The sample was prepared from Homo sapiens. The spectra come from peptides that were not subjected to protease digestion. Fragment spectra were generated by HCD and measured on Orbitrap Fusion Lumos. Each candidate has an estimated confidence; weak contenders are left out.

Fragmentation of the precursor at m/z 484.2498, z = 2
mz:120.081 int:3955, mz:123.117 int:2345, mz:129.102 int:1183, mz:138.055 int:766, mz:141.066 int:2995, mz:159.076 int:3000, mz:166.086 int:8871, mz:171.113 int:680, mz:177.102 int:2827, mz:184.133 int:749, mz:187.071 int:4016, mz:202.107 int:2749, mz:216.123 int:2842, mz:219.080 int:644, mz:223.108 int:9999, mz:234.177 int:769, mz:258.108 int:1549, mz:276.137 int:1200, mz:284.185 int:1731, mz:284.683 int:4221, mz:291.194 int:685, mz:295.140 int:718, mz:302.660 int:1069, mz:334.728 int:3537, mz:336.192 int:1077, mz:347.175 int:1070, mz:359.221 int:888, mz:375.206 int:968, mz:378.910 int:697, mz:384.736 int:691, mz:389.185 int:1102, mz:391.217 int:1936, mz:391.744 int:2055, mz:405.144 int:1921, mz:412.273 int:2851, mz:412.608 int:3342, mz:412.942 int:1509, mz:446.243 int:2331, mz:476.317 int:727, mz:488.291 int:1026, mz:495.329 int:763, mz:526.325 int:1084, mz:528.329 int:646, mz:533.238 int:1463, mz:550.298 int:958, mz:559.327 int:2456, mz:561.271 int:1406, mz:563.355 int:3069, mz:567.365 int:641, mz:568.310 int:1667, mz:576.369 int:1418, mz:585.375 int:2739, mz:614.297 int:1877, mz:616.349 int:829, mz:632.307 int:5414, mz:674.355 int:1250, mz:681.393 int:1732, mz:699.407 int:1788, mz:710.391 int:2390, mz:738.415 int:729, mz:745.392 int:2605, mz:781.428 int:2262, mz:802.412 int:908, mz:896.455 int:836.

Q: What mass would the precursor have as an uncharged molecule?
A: The value is 966.485 Da, the product of (m/z − 1.00728) and 2.

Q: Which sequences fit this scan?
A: ADAM(ox)KVIGF (0.99)

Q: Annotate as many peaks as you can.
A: 166.086 is y1, 223.108 is y2, 336.192 is y3, 563.355 is y5, 710.391 is y6, 781.428 is y7, 391.217 is y7^2, 896.455 is y8, 187.071 is b2, 258.108 is b3, 405.144 is b4, 533.238 is b5, 632.307 is b6, 745.392 is b7, 802.412 is b8, 359.221 is y7-64^2, 568.310 is b6-64, 614.297 is b6-18, 681.393 is b7-64, 738.415 is b8-64, 159.076 is a2, 171.113 is internal IG, 219.080 is internal AM(ox), 276.137 is internal M(ox)K, 347.175 is internal AM(ox)K, 375.206 is internal M(ox)KV, 446.243 is internal AM(ox)KV, 488.291 is internal M(ox)KVI, 120.081 is immonium F

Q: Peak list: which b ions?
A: b2, b3, b4, b5, b6, b7 and b8.

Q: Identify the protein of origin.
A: Unconventional myosin-Id (MYO1D, O94832), residues 251 to 259.

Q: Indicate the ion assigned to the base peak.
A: You are looking at y2 at m/z 223.108, which corresponds to the last 2 residues (GF), charge 1+.

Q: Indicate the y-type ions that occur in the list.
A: y1, y2, y3, y5, y6, y7 and y8.